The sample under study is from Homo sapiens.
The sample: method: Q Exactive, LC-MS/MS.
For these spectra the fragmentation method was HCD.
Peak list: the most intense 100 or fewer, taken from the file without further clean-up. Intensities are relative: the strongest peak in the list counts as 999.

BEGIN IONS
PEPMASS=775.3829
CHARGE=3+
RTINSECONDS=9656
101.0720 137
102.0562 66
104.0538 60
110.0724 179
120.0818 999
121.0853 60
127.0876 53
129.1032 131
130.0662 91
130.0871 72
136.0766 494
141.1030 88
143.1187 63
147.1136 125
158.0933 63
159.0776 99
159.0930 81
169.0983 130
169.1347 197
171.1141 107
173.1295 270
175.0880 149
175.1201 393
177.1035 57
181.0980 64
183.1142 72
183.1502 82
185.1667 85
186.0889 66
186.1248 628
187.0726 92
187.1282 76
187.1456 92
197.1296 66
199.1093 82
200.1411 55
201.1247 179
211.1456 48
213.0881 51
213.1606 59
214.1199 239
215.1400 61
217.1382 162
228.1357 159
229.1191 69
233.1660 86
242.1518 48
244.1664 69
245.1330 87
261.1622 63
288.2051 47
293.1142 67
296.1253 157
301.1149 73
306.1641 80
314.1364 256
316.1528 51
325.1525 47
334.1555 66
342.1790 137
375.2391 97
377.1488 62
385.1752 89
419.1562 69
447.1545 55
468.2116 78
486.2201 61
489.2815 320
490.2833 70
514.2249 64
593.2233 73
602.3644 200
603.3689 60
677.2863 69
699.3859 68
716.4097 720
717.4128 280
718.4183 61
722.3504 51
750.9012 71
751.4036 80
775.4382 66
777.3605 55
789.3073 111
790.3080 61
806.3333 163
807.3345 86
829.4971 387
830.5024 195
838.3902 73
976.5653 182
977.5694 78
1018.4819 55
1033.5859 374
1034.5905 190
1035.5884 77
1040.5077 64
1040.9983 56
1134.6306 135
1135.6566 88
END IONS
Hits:
1. NVQGDYEPTDATGFININSLR [near certain, 99%]
Modifications: none | Elemental formula: C100H154N28O36 | Calculated mass: 2323.1081 Da | Precursor mass error: +8.1 ppm | Share of listed intensity explained: 73% | Backbone bonds with an ion: 15 of 20 | Protein's organism: Homo sapiens | Order not fixed by the main ion series: N1-V2, G4-D5, P8-A11
Fragment ions:
175.1201 → y1+ +R
288.2051 → y2+ +L
375.2391 → y3+ +S
489.2815 → y4+ +N
602.3644 → y5+ +I
716.4097 → y6+ +N
829.4971 → y7+ +I
976.5653 → y8+ +F
1033.5859 → y9+ +G
1134.6306 → y10+ +T
214.1199 → b2+ +NV
342.1790 → b3+ +Q
514.2249 → b5+ +GD
677.2863 → b6+ +Y
806.3333 → b7+ +E
158.0933 → y1-NH3+
699.3859 → y6-NH3+
750.9012 → y14-H2O++
325.1525 → b3-NH3+
789.3073 → b7-NH3+
186.1248 → a2+
159.0776 → int TG
171.1141 → int PT-CO
173.1295 → int SL-CO
181.0980 → int PT-H2O
183.1142 → int SL-H2O
186.0889 → int QG
187.0726 → int DA
199.1093 → int PT
200.1411 → int VQ-CO
201.1247 → int SL
228.1357 → int VQ
233.1660 → int FI-CO
261.1622 → int FI
293.1142 → int YE
296.1253 → int PTD-H2O
301.1149 → int QGD
314.1364 → int PTD
385.1752 → int PTDA
486.2201 → int PTDAT
101.0720 → imm Q
102.0562 → imm E
120.0818 → imm F
136.0766 → imm Y
121.0853 → imm F isotope
187.1282 → a2+ isotope
490.2833 → y4+ isotope
603.3689 → y5+ isotope
717.4128 → y6+ isotope
718.4183 → y6+ 2nd isotope
751.4036 → y14-H2O++ isotope
790.3080 → b7-NH3+ isotope
807.3345 → b7+ isotope
830.5024 → y7+ isotope
977.5694 → y8+ isotope
1034.5905 → y9+ isotope
1035.5884 → y9+ 2nd isotope